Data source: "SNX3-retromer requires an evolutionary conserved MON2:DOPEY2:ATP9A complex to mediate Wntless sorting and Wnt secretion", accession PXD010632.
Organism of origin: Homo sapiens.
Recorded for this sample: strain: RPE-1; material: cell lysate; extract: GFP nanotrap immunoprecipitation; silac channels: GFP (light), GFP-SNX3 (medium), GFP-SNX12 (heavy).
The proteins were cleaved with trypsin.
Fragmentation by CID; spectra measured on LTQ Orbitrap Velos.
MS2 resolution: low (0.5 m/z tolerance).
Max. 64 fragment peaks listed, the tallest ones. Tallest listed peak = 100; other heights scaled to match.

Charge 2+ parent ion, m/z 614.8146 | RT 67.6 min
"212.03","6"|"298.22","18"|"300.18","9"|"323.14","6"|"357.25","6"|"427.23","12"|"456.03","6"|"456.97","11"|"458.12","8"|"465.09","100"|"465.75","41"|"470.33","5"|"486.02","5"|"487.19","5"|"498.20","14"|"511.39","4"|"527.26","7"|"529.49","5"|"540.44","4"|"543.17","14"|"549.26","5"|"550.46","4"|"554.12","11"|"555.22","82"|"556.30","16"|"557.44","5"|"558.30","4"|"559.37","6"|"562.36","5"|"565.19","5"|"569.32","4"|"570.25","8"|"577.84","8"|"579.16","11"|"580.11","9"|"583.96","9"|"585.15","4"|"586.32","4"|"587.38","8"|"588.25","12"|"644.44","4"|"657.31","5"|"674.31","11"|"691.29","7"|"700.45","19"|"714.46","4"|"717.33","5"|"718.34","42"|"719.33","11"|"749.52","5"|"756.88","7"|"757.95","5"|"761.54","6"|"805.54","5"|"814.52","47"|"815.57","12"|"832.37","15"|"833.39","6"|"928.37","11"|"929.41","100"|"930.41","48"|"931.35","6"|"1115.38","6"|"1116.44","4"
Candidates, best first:
1) LGEPNYGAEIR(+10) | firm, 99%
Mods: a heavy SILAC label on R11
Chemical formula: C47[13C]6H83N11[15N]4O18
Calculated mass: 1227.6123 Da
Error: +1.9 ppm
Cleavages seen: 7 of 10
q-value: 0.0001
Residues the ladder does not order: L1-E3, I10-R11
Fragment ions: {"298.22": "y2", "300.18": "b3", "427.23": "y3", "465.09": "y8++", "498.20": "y4", "555.22": "y5", "556.30": "y5 iso1", "657.31": "b6-NH3", "674.31": "b6", "718.34": "y6", "719.33": "y6 iso1", "832.37": "y7", "833.39": "y7 iso1", "929.41": "y8", "930.41": "y8 iso1", "931.35": "b9"}